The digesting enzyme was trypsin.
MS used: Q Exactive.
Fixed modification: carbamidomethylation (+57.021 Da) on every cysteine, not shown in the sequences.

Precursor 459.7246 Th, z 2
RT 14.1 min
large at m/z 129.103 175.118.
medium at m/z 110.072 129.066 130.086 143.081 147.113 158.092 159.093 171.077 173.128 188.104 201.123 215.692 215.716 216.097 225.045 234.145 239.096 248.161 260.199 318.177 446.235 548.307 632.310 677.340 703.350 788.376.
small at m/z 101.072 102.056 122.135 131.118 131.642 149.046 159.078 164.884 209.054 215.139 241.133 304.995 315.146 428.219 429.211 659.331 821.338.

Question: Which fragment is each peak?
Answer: 147.11 y1+ +K, 318.18 y3+ +NG, 446.24 y4+ +Q, 632.31 y5+ +W, 703.35 y6+ +A, 216.10 b2+ +NT, 129.10 y1-H2O+, 130.09 y1-NH3+, 429.21 y4-NH3+, 188.10 a2+, 101.07 imm Q, 159.09 imm W

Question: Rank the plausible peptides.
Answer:
1) NTAWQNGK (0.99)

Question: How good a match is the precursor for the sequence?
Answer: The error is -1.0 ppm, given a calculated m/z of 459.7250.

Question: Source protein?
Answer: Glutamine synthetase (glnA1, P9WN39), residues 251 to 258.

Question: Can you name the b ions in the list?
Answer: b2.

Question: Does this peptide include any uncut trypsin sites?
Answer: None.